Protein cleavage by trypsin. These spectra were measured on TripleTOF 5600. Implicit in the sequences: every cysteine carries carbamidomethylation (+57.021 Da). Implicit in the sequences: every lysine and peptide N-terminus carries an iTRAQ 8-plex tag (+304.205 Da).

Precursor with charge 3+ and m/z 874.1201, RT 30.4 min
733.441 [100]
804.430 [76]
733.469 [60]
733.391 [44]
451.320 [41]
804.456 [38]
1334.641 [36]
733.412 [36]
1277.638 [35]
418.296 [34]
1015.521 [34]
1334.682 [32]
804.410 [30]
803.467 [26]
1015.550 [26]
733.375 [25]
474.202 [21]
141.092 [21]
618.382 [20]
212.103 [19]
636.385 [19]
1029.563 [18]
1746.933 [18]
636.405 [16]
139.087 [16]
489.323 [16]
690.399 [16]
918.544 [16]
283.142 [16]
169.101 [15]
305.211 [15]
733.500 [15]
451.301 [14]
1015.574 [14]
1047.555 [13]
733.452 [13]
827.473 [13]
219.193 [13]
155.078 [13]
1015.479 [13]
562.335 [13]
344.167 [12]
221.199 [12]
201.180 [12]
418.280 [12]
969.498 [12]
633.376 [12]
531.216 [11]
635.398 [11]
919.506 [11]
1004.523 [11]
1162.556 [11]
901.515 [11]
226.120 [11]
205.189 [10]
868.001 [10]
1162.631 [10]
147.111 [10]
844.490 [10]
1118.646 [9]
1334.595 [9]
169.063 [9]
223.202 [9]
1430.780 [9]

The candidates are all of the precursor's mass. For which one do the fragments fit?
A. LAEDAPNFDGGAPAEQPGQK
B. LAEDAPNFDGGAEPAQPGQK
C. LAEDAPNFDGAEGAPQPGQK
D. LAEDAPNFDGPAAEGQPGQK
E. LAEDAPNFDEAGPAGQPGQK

LAEDAPNFDGPAAEGQPGQK, option D.

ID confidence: very strong
Annotated peaks: int. GPA = 226.120 | int. APN = 283.142 | whole tag = 305.211 | b1 = 418.296 | y1 = 451.320 | int. PNFD = 474.202 | b3 = 618.382 | y3 = 636.405 | b4 = 733.412 | y4 = 733.452 | b5 = 804.430 | y5-NH3 = 844.490 | y6-NH3 = 901.515 | y6 = 918.544 | b7 = 1015.550 | y7-H2O = 1029.563 | y7 = 1047.555 | b9 = 1277.638 | b10 = 1334.641